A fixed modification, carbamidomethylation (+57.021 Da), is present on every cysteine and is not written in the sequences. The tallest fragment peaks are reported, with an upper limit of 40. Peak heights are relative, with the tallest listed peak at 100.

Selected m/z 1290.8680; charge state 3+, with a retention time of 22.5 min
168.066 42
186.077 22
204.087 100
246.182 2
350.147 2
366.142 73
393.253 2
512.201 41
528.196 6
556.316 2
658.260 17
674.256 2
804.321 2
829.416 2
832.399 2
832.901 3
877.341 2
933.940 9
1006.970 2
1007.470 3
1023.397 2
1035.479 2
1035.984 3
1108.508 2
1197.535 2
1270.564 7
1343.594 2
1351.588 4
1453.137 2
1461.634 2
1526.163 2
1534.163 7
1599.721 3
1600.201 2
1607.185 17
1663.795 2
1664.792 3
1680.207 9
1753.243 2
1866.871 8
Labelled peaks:
168.066  ox HexNAc-2H2O
186.077  ox HexNAc-H2O
204.087  ox HexNAc
246.182  y2
366.142  ox HexHexNAc
393.253  y3
512.201  ox HexHexNAcFuc
528.196  ox Hex2HexNAc
556.316  y4
829.416  y7
832.399  Y0^2+
832.901  Y0^2+ isotope
933.940  Y1^2+
1006.970  Y1+Fuc^2+
1007.470  Y1+Fuc^2+ isotope
1035.479  Y2^2+
1035.984  Y2^2+ isotope
1108.508  Y2+Fuc^2+
1197.535  Y4^2+
1461.634  y12-H2O
1663.795  Y0
1664.792  Y0 isotope
1866.871  Y1
Candidate: LAFQNM(ox)NGSEYFVK, glycosylated (about 2206 Da of glycan, composition uncertain), taking the precursor as the M+1 isotope peak - 90%
Measured neutral mass: 3869.582 Da

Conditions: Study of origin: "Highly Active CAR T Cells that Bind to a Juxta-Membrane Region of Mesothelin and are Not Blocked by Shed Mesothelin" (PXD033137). Sample: Homo sapiens. The study maps the protease cleavage sites that release shed mesothelin (MSLN) from cells, to support an antibody and CAR T cells that bind the juxta-membrane region. Shed MSLN was immunoaffinity-purified from patient ascites, fractionated and trypsin-digested to identify its C-terminal ends by LC-MS. Shed MSLN isolated from ascites on an SS1P immunotoxin anti-MSLN affinity column (NHS-Sepharose), eluted at pH 3.0, fractionated, trypsin digested; LC-MS/MS on Orbitrap Fusion. Proteins were proteolysed with trypsin. Data were collected on Orbitrap Fusion.